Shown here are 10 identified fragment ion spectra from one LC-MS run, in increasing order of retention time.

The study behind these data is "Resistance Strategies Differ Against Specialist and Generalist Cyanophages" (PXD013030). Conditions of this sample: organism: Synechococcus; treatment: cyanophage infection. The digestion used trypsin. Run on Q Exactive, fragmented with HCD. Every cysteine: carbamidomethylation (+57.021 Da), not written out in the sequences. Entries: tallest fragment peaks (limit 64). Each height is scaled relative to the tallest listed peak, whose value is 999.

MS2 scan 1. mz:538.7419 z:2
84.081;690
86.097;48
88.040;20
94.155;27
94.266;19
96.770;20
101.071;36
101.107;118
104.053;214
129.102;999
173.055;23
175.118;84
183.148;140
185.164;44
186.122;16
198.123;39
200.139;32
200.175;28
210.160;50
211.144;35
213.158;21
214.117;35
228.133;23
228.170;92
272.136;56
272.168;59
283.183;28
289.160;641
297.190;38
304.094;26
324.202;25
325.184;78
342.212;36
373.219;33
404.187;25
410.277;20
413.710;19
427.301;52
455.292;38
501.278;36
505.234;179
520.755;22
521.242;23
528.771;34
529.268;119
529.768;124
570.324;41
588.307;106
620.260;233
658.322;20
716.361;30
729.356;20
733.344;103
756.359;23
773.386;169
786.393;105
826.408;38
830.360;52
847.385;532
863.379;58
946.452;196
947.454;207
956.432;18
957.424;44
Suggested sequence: DGMGQSQTPR
Certainty: high, 90%
Modifications: none; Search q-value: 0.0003
Matched peaks:
175.118 y1
272.168 y2
373.219 y3
501.278 y4
588.307 y5
716.361 y6
773.386 y7
173.055 b2
304.094 b3
756.359 y7-NH3
88.040 a1
101.071 Q immonium
104.053 M immonium
Probably mixed in: KVNIDTDNR, 2+, precursor 537.78. Ions: b2 228.170, y2 289.160, b3 342.212, y3 404.187, b4 455.292, y4 505.234, b5 570.324, y5 620.260, y6 733.344, b7 786.393, y7 847.385, y8 946.452

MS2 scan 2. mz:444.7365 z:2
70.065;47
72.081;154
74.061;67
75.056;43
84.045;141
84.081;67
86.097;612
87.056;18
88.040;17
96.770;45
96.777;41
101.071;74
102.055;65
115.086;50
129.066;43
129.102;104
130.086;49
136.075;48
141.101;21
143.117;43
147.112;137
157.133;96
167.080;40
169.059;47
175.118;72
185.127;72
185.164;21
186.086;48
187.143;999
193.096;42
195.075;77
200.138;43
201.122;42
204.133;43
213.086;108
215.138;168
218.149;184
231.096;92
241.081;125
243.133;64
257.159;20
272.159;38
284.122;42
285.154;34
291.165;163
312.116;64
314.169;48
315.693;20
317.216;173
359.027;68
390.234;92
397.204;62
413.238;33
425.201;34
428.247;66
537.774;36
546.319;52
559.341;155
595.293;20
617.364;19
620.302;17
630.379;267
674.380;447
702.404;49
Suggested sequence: EEALEVAK
Certainty: very high, 99%
Modifications: none; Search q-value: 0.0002
Matched peaks:
147.112 y1
218.149 y2
317.216 y3
559.341 y5
630.379 y6
315.693 y6^2+
129.102 y1-H2O
130.086 y1-NH3
200.138 y2-H2O
201.122 y2-NH3
428.247 y4-H2O
241.081 b2-H2O
312.116 b3-H2O
425.201 b4-H2O
102.055 a1
231.096 a2
314.169 internal EAL
413.238 internal ALEV
72.081 V immonium
84.045 E-H2O immonium
84.081 K-NH3 immonium
86.097 L/I immonium

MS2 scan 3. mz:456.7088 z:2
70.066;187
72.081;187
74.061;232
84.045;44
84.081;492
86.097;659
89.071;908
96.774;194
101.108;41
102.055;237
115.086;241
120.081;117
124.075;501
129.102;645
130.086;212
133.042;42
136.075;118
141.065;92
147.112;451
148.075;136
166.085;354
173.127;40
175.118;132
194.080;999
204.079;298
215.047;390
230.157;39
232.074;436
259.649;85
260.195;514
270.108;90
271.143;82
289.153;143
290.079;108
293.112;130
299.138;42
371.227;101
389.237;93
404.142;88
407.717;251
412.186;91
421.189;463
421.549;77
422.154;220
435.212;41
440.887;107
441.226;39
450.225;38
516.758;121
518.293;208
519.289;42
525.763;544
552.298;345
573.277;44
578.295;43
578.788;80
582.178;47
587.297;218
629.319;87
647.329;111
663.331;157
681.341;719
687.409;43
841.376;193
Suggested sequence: ACEYEIK
Certainty: very high, 99%
Modifications: only the fixed ones; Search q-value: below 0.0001
Matched peaks:
147.112 y1
260.195 y2
389.237 y3
552.298 y4
681.341 y5
841.376 y6
421.189 y6^2+
232.074 b2
129.102 y1-H2O
130.086 y1-NH3
371.227 y3-H2O
663.331 y5-H2O
412.186 y6-H2O^2+
204.079 a2
404.142 internal EYE-H2O
422.154 internal EYE
84.045 E-H2O immonium
84.081 K-NH3 immonium
86.097 L/I immonium
101.108 K immonium
102.055 E immonium
133.042 C(cam) immonium
136.075 Y immonium

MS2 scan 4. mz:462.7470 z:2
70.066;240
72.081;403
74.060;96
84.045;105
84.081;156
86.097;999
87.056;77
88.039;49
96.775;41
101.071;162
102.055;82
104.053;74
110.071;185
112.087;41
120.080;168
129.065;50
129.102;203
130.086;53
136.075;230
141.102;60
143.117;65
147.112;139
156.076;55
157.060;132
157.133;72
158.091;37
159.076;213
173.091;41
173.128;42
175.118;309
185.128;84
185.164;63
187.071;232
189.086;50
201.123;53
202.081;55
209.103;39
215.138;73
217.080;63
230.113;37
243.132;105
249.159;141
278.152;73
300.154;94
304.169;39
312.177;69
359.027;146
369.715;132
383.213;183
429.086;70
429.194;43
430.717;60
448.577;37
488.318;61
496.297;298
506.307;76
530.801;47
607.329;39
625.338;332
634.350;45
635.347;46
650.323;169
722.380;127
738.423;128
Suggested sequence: DALELAHR
Certainty: very high, 99%
Modifications: none; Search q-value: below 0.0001
Matched peaks:
175.118 y1
312.177 y2
383.213 y3
496.297 y4
625.338 y5
738.423 y6
369.715 y6^2+
187.071 b2
300.154 b3
429.194 b4
158.091 y1-NH3
607.329 y5-H2O
304.169 y5-H2O^2+
88.039 a1
159.076 a2
157.133 internal AL-CO
185.128 internal AL
209.103 internal AH
215.138 internal LE-CO
243.132 internal LE
84.045 E-H2O immonium
86.097 L/I immonium
102.055 E immonium
110.071 H immonium
112.087 R-NH3 immonium

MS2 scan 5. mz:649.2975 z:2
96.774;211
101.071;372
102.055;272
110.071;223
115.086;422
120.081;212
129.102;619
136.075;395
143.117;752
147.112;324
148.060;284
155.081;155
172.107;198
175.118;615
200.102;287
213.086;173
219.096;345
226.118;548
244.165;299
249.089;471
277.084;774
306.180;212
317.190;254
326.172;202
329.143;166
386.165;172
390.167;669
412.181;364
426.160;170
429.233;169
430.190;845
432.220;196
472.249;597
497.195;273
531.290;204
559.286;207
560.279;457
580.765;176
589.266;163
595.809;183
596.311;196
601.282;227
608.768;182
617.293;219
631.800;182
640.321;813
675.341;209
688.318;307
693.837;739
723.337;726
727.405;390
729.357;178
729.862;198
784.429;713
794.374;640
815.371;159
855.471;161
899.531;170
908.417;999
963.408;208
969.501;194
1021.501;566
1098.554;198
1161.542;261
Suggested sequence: M(+15.99)ELNAYQDAAR
Certainty: very high, 99%
Modifications: oxidation on M1; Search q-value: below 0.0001
Matched peaks:
175.118 y1
317.190 y3
432.220 y4
560.279 y5
723.337 y6
794.374 y7
908.417 y8
1021.501 y9
277.084 b2
390.167 b3
213.086 b2-CH4SO
326.172 b3-CH4SO
249.089 a2
617.293 precursor-CH4SO^2+
386.165 internal QDAA
101.071 Q immonium
102.055 E immonium
136.075 Y immonium

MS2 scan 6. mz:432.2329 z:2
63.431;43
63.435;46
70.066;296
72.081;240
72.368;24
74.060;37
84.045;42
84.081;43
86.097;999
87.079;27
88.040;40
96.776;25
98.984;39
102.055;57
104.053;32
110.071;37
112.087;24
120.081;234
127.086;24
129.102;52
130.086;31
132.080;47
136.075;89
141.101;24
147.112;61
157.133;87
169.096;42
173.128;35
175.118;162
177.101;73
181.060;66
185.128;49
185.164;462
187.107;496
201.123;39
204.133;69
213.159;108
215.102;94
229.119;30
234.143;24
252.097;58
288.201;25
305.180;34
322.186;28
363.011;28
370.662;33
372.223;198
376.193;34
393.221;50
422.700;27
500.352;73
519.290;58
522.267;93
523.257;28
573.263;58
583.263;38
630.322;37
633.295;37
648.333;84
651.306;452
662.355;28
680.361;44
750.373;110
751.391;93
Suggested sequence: IVEEAFR
Certainty: very high, 99%
Modifications: none; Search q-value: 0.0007
Matched peaks:
175.118 y1
322.186 y2
393.221 y3
522.267 y4
651.306 y5
750.373 y6
213.159 b2
376.193 y3-NH3
633.295 y5-H2O
185.164 a2
201.123 internal VE-CO
229.119 internal VE
72.081 V immonium
84.045 E-H2O immonium
86.097 L/I immonium
102.055 E immonium
112.087 R-NH3 immonium
120.081 F immonium

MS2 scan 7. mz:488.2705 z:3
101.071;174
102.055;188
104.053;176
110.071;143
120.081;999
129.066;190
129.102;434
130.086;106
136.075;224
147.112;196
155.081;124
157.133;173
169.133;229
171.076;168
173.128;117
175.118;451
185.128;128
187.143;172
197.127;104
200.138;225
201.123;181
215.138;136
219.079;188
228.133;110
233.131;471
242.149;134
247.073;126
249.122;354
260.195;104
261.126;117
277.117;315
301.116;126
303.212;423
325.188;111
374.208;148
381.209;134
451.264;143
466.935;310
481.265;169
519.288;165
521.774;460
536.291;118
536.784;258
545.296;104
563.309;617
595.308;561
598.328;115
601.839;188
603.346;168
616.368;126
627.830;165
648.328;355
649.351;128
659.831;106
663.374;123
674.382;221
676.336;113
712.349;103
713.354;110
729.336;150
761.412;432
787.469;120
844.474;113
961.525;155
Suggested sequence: M(+15.99)LLQTVLETDKR
Certainty: very high, 99%
Modifications: oxidation on M1; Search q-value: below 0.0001
Matched peaks:
175.118 y1
303.212 y2
519.288 y4
648.328 y5
761.412 y6
381.209 y6^2+
961.525 y8
481.265 y8^2+
545.296 y9^2+
601.839 y10^2+
261.126 b2
374.208 b3
536.291 y9-H2O^2+
536.784 y9-NH3^2+
197.127 b2-CH4SO
233.131 a2
466.935 precursor-CH4SO^3+
101.071 Q immonium
102.055 E immonium
104.053 M immonium

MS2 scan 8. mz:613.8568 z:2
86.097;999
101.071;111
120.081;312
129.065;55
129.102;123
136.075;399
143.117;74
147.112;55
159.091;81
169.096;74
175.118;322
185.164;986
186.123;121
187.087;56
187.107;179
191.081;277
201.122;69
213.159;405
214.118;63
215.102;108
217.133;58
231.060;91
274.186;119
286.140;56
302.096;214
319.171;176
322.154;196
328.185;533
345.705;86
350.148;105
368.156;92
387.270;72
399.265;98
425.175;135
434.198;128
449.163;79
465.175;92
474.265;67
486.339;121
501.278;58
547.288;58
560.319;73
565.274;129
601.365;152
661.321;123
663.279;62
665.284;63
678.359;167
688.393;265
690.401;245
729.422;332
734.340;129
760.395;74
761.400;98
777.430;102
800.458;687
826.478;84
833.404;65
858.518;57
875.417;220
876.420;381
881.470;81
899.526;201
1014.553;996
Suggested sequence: LVDVAQDVIVR
Certainty: very high, 99%
Modifications: none; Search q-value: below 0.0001
Matched peaks:
175.118 y1
274.186 y2
387.270 y3
486.339 y4
601.365 y5
729.422 y6
800.458 y7
899.526 y8
1014.553 y9
213.159 b2
328.185 b3
185.164 a2
187.107 internal VD-CO
215.102 internal VD
286.140 internal DVA
86.097 L/I immonium
101.071 Q immonium

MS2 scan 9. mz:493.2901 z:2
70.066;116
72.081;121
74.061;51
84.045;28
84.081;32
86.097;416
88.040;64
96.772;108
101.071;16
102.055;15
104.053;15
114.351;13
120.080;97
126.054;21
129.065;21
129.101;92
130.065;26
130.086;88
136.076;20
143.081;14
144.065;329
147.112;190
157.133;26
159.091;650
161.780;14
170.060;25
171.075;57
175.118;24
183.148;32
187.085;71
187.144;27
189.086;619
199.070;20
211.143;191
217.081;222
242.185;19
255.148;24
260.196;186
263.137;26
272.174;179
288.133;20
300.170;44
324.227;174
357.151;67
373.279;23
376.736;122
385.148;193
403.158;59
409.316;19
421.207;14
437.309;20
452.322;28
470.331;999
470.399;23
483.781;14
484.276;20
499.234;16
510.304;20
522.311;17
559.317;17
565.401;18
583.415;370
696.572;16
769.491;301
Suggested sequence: DTWIPLLK
Certainty: very high, 99%
Modifications: none; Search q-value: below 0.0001
Matched peaks:
147.112 y1
260.196 y2
373.279 y3
470.331 y4
583.415 y5
769.491 y6
217.081 b2
403.158 b3
129.101 y1-H2O
130.086 y1-NH3
242.185 y2-H2O
452.322 y4-H2O
376.736 y6-NH3^2+
199.070 b2-H2O
385.148 b3-H2O
88.040 a1
189.086 a2
484.276 precursor-H2O^2+
183.148 internal IP-CO
211.143 internal IP
272.174 internal WI-CO
288.133 internal TW
300.170 internal WI
324.227 internal IPL
437.309 internal IPLL
510.304 internal WIPL
70.066 P immonium
74.061 T immonium
84.081 K-NH3 immonium
86.097 L/I immonium
159.091 W immonium

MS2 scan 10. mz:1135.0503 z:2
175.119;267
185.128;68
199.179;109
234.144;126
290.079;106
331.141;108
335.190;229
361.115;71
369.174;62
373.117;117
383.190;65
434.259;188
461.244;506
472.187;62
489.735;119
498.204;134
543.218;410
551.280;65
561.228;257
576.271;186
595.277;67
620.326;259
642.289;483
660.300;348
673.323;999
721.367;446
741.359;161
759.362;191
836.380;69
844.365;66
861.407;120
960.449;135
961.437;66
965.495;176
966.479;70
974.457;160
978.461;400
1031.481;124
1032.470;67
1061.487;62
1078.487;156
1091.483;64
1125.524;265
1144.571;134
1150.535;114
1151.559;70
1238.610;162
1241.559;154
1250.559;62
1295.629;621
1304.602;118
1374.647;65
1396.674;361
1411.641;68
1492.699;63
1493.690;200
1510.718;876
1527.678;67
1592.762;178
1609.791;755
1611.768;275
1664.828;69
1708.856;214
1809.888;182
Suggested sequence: VACETVVNTGLCMITGEVTSK
Certainty: very high, 99%
Modifications: only the fixed ones; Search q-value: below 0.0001
Matched peaks:
234.144 y2
335.190 y3
434.259 y4
620.326 y6
721.367 y7
965.495 y9
1125.524 y10
1238.610 y11
1295.629 y12
1396.674 y13
1510.718 y14
1609.791 y15
1708.856 y16
1809.888 y17
331.141 b3
561.228 b5
660.300 b6
759.362 b7
974.457 b9
1031.481 b10
1144.571 b11
1304.602 b12
1492.699 y14-H2O
1493.690 y14-NH3
1592.762 y15-NH3
543.218 b5-H2O
642.289 b6-H2O
741.359 b7-H2O
290.079 internal CE
361.115 internal ACE